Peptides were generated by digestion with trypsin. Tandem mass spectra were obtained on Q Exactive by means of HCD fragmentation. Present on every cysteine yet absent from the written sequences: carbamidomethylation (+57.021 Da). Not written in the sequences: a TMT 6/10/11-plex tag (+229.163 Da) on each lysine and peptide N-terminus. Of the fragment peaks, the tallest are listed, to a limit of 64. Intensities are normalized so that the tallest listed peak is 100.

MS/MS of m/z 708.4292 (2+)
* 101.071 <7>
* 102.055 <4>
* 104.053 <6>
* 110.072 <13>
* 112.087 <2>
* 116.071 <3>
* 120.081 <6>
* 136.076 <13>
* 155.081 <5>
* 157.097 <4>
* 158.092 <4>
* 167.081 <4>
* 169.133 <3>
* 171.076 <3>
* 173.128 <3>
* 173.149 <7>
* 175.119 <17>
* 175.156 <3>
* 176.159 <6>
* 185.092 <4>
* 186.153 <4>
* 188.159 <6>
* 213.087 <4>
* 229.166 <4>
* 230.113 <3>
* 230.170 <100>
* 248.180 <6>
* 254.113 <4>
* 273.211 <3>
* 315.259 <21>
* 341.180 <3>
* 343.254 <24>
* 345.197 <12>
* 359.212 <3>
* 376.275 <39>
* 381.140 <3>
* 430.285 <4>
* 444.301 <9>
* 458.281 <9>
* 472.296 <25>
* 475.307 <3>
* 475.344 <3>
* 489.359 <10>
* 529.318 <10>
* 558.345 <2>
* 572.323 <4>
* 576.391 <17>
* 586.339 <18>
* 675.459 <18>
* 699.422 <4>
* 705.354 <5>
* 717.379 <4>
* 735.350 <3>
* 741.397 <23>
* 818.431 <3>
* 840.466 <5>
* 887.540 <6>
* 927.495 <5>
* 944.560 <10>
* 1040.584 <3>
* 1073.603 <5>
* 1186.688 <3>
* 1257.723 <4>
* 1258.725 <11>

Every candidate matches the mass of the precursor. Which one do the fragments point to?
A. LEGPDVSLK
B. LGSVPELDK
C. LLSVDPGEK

A
b and y ions matched to peaks: 14 for A, 4 for B and 4 for C.

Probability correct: 99%
Annotated peaks:
  102.055 E immonium
  155.081 internal-GP
  185.092 internal-PD-CO
  213.087 internal-PD
  230.170 tag ion
  315.259 a1
  343.254 b1
  376.275 y1
  444.301 a2
  472.296 b2
  489.359 y2
  529.318 b3
  576.391 y3
  675.459 y4
  699.422 p-H2O 2+
  741.397 b5
  840.466 b6
  887.540 y6
  927.495 b7
  944.560 y7
  1040.584 b8
  1073.603 y8